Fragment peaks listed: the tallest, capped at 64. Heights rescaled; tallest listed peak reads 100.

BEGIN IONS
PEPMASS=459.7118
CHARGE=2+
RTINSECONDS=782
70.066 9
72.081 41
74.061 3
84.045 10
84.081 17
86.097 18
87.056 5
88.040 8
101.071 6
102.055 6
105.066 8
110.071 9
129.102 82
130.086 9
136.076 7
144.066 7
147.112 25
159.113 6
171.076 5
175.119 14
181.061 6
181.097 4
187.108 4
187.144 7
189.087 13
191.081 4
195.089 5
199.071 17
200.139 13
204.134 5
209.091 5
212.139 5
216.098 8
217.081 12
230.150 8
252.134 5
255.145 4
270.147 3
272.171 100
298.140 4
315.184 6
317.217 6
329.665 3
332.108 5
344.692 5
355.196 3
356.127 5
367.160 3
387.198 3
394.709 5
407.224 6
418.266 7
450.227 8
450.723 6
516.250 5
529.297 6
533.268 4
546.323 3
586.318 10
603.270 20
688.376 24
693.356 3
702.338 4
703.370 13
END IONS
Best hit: ESVSEDPR (very strong, 99%)
Elemental formula: C36H59N11O17; Backbone bonds with an ion: 5 of 7; Observed mass: 917.409 Da
Assigned peaks: imm(P) = 70.066, imm(V) = 72.081, imm(E-H2O) = 84.045, imm(D) = 88.040, a1 = 102.055, y1 = 175.119, a2 = 189.087, b2-H2O = 199.071, b2 = 217.081, y2-NH3 = 255.145, y2 = 272.171, b3-H2O = 298.140, int SED = 332.108, y3 = 387.198, y5 = 603.270, y6 = 702.338

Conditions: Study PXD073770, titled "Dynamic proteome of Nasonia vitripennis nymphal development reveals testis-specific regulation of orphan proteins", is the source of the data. Sample origin: Nasonia vitripennis. Digestion: trypsin. The measurements were made on Q Exactive HF.